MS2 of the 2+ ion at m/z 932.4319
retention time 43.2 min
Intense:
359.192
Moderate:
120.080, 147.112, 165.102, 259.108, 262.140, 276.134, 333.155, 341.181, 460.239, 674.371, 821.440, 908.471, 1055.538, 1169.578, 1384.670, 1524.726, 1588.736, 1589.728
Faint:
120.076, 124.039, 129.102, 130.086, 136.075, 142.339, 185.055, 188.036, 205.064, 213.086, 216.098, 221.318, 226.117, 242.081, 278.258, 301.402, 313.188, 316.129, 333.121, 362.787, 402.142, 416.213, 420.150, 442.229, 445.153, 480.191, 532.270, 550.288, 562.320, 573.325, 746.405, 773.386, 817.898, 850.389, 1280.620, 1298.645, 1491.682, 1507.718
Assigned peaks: 147.112 = y1 | 262.140 = y2 | 359.192 = y3 | 460.239 = y4 | 573.325 = y5 | 674.371 = y6 | 821.440 = y7 | 908.471 = y8 | 1055.538 = y9 | 1169.578 = y10 | 1384.670 = y12 | 1588.736 = y14 | 276.134 = b2 | 333.155 = b3 | 480.191 = b4 | 129.102 = y1-H2O | 130.086 = y1-NH3 | 341.181 = y3-H2O | 442.229 = y4-H2O | 1280.620 = y11-NH3 | 1524.726 = y14-CH4SO | 850.389 = y15-NH3²⁺ | 259.108 = b2-NH3 | 316.129 = b3-NH3 | 205.064 = int. GM(ox) | 213.086 = int. PD | 216.098 = int. SQ | 333.121 = int. QGM(ox) | 120.080 = F immonium | 1589.728 = y14 13C
Top candidate: FQGM(ox)SQNFSFTLTPDK
How sure: secure
Other contenders: nothing close
Modified residues: oxidation on M4
Formula: C83H122N20O27S
Theoretical neutral mass: 1862.8509 Da
Precursor error: -0.9 ppm
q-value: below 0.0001
Neutral mass: 1862.849 Da

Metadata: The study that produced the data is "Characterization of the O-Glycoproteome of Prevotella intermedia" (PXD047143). This sample is of Prevotella intermedia ATCC 25611 = DSM 20706 origin. Sample conditions: strain: ATCC 25611. The proteins had been digested by trypsin. Instrument: Orbitrap Fusion Lumos.